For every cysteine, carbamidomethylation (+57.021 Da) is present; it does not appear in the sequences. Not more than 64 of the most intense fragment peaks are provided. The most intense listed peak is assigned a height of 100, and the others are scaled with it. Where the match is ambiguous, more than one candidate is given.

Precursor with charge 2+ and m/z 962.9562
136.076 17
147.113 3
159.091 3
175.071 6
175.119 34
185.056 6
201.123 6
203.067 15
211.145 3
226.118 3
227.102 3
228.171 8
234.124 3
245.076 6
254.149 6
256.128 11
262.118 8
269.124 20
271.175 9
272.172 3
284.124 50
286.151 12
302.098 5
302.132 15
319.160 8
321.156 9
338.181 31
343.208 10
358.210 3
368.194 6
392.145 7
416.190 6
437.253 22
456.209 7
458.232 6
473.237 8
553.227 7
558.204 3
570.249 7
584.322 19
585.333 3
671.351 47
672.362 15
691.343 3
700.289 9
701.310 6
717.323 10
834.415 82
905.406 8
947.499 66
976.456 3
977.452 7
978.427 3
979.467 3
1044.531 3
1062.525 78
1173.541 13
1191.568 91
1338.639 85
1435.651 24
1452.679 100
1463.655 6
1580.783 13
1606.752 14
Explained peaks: 136.076 imm Y; 175.071 a2; 175.119 y1; 185.056 b2-H2O; 203.067 b2; 234.124 int NF-CO; 245.076 int ED; 262.118 int NF; 271.175 int VK[Carbamyl]; 284.124 b3-H2O; 286.151 int K[Carbamyl]N; 302.132 b3; 321.156 y2-NH3; 338.181 y2; 358.210 int SVK[Carbamyl]; 392.145 int FED; 437.253 y3; 456.209 b4-NH3; 473.237 b4; 570.249 b5-NH3; 584.322 y4; 671.351 y5; 717.323 b6-NH3; 834.415 y6; 947.499 y7; 1062.525 y8; 1191.568 y9; 1338.639 y10; 1435.651 y11-NH3; 1452.679 y11; 1606.752 y12-NH3
Putative IDs:
#1 DSVK[Carbamyl]NFEDIYSFVYR: 90%
Theoretical neutral mass: 1923.9003 Da; Bond coverage: 13 of 14; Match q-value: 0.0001; Protein's organism: Dreissena polymorpha; Observed mass: 1923.898 Da

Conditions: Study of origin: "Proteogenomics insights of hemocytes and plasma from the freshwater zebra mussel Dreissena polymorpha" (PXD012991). The sample under study is from Dreissena polymorpha. Proteins were proteolysed with trypsin. Run on Q Exactive.